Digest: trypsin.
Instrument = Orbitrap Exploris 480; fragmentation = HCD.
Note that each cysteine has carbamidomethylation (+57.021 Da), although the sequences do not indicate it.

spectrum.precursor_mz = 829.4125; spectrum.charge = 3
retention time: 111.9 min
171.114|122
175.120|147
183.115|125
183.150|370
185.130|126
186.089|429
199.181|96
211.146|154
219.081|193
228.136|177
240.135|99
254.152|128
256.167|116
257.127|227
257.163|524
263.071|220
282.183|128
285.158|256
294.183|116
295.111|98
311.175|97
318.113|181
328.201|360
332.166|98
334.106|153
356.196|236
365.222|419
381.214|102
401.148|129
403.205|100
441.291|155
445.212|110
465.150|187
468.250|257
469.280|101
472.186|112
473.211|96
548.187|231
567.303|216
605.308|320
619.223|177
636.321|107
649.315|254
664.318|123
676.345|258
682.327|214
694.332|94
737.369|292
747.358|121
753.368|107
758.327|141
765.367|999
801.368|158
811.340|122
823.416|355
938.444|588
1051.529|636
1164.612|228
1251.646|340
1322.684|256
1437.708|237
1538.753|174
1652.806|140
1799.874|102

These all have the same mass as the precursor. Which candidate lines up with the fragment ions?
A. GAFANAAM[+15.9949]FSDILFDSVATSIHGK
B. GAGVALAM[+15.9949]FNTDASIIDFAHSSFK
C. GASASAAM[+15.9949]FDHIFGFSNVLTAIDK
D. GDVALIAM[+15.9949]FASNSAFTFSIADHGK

GAGVALAM[+15.9949]FNTDASIIDFAHSSFK, option B.

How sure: 0.99
Fragment assignments: b3+ (186.089), AGV internal (228.136), ALA internal (256.167), a4+ (257.163), b4+ (285.158), y2+ (294.183), a5+ (328.201), LAM[+15.9949] internal (332.166), b5+ (356.196), y3+ (381.214), y7-H2O++ (403.205), y4+ (468.250), b6+ (469.280), y5+ (605.308), y6+ (676.345), y7+ (823.416), y8+ (938.444), y9+ (1051.529), y10+ (1164.612), y11+ (1251.646), y12+ (1322.684), y13+ (1437.708), y14+ (1538.753), y15+ (1652.806), y16+ (1799.874)